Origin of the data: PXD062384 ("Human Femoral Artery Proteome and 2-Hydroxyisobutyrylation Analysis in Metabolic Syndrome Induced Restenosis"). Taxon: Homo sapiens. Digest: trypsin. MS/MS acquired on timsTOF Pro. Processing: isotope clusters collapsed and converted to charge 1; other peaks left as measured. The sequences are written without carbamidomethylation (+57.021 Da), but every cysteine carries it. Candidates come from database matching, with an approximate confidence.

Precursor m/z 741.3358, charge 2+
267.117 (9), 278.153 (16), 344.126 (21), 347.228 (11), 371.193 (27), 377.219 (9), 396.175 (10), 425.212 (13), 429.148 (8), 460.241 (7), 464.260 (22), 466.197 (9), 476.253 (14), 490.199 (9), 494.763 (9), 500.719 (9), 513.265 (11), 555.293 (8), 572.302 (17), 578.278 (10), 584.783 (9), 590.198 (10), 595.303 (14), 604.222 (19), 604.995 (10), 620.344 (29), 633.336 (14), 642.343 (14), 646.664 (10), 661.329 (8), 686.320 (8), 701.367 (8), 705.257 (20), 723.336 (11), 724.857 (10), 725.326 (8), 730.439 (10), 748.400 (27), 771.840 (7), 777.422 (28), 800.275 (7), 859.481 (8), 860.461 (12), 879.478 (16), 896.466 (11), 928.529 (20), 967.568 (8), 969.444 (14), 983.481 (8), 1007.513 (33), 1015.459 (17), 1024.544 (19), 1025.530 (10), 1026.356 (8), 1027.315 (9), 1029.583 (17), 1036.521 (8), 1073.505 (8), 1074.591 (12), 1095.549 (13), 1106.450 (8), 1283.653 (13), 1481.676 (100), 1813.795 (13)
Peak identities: 278.153 y2, 377.219 y3, 464.260 y4, 777.422 y7, 1007.513 y9, 344.126 b3, 604.222 b5, 705.257 b6, 860.461 y8-H2O, 1481.676 precursor
Possible identities: {"PMDMETIEASVMK": 0.99}
Modified residues: none; Molecular formula: C61H104N14O22S3; Calculated monoisotopic mass: 1480.6612 Da; Intensity explained: 31%; Bond coverage: 7 of 12; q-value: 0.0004; Protein: Pyruvate dehydrogenase E1 component subunit beta, mitochondrial (PDHB, P11177); Residues: 273-285; Species: Homo sapiens